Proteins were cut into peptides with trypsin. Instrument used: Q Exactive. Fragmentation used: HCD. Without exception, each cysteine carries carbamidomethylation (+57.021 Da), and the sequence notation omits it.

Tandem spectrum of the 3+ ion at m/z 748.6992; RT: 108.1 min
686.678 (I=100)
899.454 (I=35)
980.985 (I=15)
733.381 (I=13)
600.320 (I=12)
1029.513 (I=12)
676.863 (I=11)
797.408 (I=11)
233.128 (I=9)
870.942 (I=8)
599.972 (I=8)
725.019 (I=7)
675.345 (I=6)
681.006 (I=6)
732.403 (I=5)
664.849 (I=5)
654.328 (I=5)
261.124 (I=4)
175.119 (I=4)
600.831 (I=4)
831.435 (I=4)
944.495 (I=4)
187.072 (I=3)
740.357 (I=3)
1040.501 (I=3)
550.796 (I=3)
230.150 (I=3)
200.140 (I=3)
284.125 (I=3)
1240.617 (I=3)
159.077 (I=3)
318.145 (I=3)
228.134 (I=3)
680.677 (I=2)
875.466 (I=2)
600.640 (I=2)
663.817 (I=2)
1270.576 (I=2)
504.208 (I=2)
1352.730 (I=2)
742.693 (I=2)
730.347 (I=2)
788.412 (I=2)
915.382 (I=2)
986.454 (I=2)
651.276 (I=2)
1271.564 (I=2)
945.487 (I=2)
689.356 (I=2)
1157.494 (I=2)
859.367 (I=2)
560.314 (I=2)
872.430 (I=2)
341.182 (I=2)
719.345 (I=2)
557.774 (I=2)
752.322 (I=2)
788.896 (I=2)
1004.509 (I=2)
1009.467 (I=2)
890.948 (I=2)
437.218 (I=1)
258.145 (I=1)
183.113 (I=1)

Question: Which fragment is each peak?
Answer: a(2) at 159.08, y(1) at 175.12, b(2) at 187.07, b(3) at 284.13, PYG internal at 318.15, b(5) at 504.21, y(10)++ at 550.80, b(6) at 651.28, y(17)+++ at 654.33, y(12)++ at 664.85, y(18)+++ at 686.68, y(19)+++ at 725.02, y(7) at 732.40, y(13)++ at 733.38, p-H2O+++ at 742.69, y(14)-H2O++ at 788.41, y(14)-NH3++ at 788.90, y(14)++ at 797.41, y(15)++ at 870.94, y(16)-NH3++ at 890.95, y(16)++ at 899.45, y(17)++ at 980.99, y(18)++ at 1029.51

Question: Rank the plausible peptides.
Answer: ADPYGFQHEVRPDNSSVVAR
Probability correct: 0.99